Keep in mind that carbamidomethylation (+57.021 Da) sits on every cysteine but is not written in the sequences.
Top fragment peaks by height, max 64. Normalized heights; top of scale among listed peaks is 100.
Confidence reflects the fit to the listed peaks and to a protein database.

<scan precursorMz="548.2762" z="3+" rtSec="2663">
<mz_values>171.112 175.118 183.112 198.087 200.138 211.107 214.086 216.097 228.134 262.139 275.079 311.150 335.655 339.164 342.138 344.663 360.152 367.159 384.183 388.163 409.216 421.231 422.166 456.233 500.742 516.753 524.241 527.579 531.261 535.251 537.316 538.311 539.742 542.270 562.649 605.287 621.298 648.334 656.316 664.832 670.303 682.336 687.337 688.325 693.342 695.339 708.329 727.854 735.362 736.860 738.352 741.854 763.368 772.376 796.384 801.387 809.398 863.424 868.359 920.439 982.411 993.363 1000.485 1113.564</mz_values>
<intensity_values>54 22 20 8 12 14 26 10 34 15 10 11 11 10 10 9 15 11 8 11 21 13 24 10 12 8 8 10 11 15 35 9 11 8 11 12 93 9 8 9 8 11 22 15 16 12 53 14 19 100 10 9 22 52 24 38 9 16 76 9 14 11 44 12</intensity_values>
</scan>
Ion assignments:
262.139 y2+ +DK
422.166 y3+ +C
535.251 y4+ +L
648.334 y5+ +L
735.362 y6+ +S
863.424 y7+ +Q
1000.485 y8+ +H
500.742 y8++
1113.564 y9+ +I
664.832 y11++ +SQ
693.342 y12++ +G
736.860 y13++ +S
772.376 y14++ +A
171.112 b2+ +VA
656.316 y11-NH3++
727.854 y13-H2O++
384.183 b5-H2O+
763.368 b8-NH3+
682.336 b13-H2O++
542.270 precursor-H2O+++
198.087 internal ASG-H2O
216.097 internal ASG
360.152 internal SGSQ
Proposed sequence: VASGSQIHQSLLCDK
Estimated probability: 0.99
Other contenders: -
Modified residues: only the fixed ones
Precursor error: -4.7 ppm
Matched intensity: 39%
Bonds covered: 12 of 14
Residues the ladder does not order: S5-Q6, D14-K15
Probably mixed in: LNCSPDSFR/2 at m/z 548.25, with y1+ 175.118, b2+ 228.134, b3+ 388.163, y3+ 409.216, y4+ 524.241, y5+ 621.298, y6+ 708.329, y7+ 868.359

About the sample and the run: Derived from Cricetulus griseus. The sample: strain: CHO-K1 (monoclonal antibody producing); material: cells; medium: SFM-II; treatment: 37 °C (no shift). For digestion, trypsin was used. Run on Orbitrap Eclipse, fragmented with HCD.